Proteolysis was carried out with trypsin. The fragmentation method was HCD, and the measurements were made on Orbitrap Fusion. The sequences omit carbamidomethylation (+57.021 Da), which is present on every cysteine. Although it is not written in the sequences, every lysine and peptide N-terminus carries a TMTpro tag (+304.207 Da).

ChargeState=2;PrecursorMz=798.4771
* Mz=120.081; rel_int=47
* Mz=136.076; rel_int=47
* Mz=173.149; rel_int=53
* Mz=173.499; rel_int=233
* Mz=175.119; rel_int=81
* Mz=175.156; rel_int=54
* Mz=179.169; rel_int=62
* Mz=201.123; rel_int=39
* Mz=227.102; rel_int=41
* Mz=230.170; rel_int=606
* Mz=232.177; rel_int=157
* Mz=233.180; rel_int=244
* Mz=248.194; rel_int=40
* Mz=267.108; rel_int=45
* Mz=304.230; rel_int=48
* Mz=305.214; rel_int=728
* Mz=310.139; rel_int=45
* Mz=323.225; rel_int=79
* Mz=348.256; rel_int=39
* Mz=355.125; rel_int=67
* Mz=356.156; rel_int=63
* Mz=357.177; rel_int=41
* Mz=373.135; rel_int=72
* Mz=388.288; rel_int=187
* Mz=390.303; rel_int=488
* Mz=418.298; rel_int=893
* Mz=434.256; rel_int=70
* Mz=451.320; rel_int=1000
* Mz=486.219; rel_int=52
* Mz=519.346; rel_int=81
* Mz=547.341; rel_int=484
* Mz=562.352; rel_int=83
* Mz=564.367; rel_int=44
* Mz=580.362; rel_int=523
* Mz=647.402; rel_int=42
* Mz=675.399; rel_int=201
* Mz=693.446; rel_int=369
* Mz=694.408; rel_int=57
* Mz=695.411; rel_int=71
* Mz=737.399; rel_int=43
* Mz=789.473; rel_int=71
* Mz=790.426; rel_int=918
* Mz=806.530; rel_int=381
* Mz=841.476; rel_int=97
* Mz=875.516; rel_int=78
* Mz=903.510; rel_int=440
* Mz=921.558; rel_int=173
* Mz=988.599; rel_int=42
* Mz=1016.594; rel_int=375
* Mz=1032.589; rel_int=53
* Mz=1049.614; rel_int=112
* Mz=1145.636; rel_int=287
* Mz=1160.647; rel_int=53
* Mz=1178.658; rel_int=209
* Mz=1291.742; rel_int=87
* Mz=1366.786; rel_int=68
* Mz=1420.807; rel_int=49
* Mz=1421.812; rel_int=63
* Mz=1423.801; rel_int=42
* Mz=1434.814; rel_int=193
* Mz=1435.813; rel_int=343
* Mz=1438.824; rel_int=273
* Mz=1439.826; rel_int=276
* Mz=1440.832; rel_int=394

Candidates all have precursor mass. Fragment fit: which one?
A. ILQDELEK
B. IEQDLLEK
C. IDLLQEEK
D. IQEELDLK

B, peptide IEQDLLEK.

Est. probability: 0.99
Interpreted peaks: 451.320 y1, 580.362 y2, 693.446 y3, 806.530 y4, 921.558 y5, 1049.614 y6, 1178.658 y7, 418.298 b1, 547.341 b2, 675.399 b3, 790.426 b4, 903.510 b5, 1016.594 b6, 1145.636 b7, 562.352 y2-H2O, 1032.589 y6-NH3, 1160.647 y7-H2O, 390.303 a1, 519.346 a2, 647.402 a3, 875.516 a5, 988.599 a6, 789.473 p-H2O++, 355.125 EQD-H2O internal, 357.177 QDL internal, 373.135 EQD internal, 486.219 EQDL internal, 305.214 tag ion